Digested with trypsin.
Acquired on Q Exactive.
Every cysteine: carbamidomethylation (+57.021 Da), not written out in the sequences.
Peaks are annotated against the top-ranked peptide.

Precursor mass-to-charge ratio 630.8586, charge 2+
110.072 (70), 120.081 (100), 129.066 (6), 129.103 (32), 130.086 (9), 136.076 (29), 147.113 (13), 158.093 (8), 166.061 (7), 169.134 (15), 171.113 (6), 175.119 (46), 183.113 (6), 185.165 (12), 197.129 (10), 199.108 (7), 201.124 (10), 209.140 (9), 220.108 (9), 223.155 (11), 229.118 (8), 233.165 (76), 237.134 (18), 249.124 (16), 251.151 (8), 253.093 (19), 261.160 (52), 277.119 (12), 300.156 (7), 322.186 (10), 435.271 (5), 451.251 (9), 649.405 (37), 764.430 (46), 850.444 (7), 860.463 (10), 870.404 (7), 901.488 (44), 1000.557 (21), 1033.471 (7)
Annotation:
m/z 110.072: Imm-H
m/z 120.081: Imm-F
m/z 158.093: y1-NH3
m/z 175.119: y1
m/z 209.140: int. VH-CO
m/z 233.165: a2
m/z 237.134: int. VH
m/z 253.093: int. HD
m/z 261.160: b2
m/z 322.186: y2
m/z 435.271: y3
m/z 451.251: y7^2
m/z 649.405: y5
m/z 764.430: y6
m/z 901.488: y7
m/z 1000.557: y8
ID: FLVHDTLLFR
Confidence: 0.99
Elemental formula: C61H93N15O14; Monoisotopic mass: 1259.7026 Da; Matched intensity: 68%; Cleavages seen: 7 of 9; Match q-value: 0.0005; Stretches of unproven order: F1-L2, T6-L7